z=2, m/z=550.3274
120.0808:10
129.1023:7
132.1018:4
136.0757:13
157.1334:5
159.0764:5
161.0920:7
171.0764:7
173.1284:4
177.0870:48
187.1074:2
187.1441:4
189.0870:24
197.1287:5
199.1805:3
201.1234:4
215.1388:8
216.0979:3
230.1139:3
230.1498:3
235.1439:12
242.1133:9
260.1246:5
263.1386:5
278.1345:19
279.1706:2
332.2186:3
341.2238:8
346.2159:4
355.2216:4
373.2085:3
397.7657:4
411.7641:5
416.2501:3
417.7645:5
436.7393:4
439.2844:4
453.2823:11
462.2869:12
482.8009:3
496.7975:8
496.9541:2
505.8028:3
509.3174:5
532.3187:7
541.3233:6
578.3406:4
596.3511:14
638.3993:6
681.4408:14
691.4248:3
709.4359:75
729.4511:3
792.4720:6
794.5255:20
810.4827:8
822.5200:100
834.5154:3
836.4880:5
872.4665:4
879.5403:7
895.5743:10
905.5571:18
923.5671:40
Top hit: APRLASILTSA (prob. 99%)
Chemical formula: C48H86N14O15
Theoretical neutral mass: 1098.6397 Da
Precursor mass error: +0.5 ppm
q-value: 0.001
Protein match: Bifunctional coenzyme A synthase (COASY, Q13057)
Residues: 19-29
Residues the ladder does not order: A1-A5
Fragment ions: y2 at 177.0870, y3 at 278.1345, b5 at 509.3174, b6 at 596.3511, b7 at 709.4359, b7^2+ at 355.2216, b8 at 822.5200, b8^2+ at 411.7641, b9 at 923.5671, b9^2+ at 462.2869, b10^2+ at 505.8028, y2-H2O at 159.0764, y3-H2O at 260.1246, y4-H2O at 373.2085, b6-H2O at 578.3406, b7-H2O at 691.4248, b7-H2O^2+ at 346.2159, b9-H2O at 905.5571, b9-H2O^2+ at 453.2823, b10-H2O^2+ at 496.7975, a7 at 681.4408, a8 at 794.5255, a9 at 895.5743, parent-H2O^2+ at 541.3233, internal TS-CO at 161.0920, internal TS-H2O at 171.0764, internal SI-CO at 173.1284, internal LT-CO at 187.1441, internal TS at 189.0870, internal LT-H2O at 197.1287, internal SI at 201.1234, internal LT at 215.1388, internal PRLASI at 638.3993

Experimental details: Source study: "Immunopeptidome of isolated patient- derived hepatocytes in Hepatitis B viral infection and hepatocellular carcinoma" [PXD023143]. This one is from Homo sapiens. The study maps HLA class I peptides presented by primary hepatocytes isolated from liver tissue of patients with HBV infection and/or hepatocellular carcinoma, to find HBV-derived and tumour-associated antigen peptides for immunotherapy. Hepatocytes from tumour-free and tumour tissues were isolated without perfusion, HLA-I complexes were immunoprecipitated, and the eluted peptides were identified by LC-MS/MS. Sample conditions: extract: HLA-I bound peptides (immunoprecipitation). The peptides were analyzed without enzymatic digestion. Fragmentation was carried out by HCD, with Orbitrap Fusion Lumos as the instrument.